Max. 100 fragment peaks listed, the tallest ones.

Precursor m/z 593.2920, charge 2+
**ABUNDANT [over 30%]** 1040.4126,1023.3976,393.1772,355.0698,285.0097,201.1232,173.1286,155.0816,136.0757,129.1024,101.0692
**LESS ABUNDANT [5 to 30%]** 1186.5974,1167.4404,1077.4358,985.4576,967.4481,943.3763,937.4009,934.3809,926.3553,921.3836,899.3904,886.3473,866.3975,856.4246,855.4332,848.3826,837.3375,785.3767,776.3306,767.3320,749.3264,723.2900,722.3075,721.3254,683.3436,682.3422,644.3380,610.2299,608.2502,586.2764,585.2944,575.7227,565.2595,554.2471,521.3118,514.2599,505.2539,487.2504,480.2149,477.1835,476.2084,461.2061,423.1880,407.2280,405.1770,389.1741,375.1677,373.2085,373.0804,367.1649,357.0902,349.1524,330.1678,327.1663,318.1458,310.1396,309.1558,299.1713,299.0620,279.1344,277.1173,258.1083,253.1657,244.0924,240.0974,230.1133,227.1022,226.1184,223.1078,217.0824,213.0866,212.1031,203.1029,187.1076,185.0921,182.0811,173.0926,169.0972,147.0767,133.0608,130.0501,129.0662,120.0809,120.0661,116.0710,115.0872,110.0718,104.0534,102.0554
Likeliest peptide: TVEAEAAHGTVT, high, 99%
Elemental formula: C49H80N14O20; Error: +1.8 ppm; Matched intensity: 17%; Species: Mus musculus
Explained peaks: 102.0554 y1-H2O | 110.0718 immonium H | 120.0661 y1 | 173.1286 a2 | 201.1232 b2 | 330.1678 b3 | 514.2599 y5 | 585.2944 y6 | 785.3767 y8 | 848.3826 b9-H2O | 856.4246 y9 | 866.3975 b9 | 967.4481 b10 | 985.4576 y10

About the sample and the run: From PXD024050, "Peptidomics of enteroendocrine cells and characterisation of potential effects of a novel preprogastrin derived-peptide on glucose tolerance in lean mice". Species of origin: Mus musculus. Digestion enzyme: none used. Measurements were performed with Q Exactive as the instrument.